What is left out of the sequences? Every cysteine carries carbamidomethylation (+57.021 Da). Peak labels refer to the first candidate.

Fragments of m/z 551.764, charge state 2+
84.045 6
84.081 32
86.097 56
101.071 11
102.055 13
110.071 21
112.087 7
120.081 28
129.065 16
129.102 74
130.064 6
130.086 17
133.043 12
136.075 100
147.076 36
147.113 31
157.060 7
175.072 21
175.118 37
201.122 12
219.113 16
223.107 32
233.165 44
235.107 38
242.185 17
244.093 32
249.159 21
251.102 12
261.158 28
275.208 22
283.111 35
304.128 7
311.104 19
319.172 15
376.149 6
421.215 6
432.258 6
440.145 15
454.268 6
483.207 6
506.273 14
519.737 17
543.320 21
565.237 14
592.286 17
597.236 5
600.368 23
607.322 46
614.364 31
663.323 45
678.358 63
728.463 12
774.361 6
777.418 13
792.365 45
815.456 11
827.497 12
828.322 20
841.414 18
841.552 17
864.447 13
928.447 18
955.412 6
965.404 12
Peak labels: y1 at 175.118 | y4 at 506.273 | y5 at 607.322 | y6 at 678.358 | y7 at 841.414 | y7++ at 421.215 | y8 at 928.447 | b2 at 175.072 | y5-CH4SO at 543.320 | y6-CH4SO at 614.364 | y7-CH4SO at 777.418 | b2-H2O at 157.060 | b3-H2O at 244.093 | a2 at 147.076 | imm. L/I at 86.097 | imm. R-NH3 at 112.087 | imm. Y at 136.075
Leading candidate: SSSYATM(+15.99)ALR
Match confidence: 99%
PTMs: oxidation on M7; Intensity explained: 37%; Backbone bonds with an ion: 6 of 9; Protein: Pseudouridylate synthase 7 homolog (A0A7M7G4L4); Order taken from the database: M7-L9
Apparently also in the isolation window: M(+15.99)YEACLSGR [z=2] - b2 at 311.104 | y3 at 319.172 | y4 at 432.258 | b3 at 440.145 | y5 at 592.286 | y6 at 663.323 | y7 at 792.365

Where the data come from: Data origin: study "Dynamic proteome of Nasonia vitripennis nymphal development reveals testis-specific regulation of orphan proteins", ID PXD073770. Organism: Nasonia vitripennis. Digest: trypsin. Spectra from Q Exactive HF.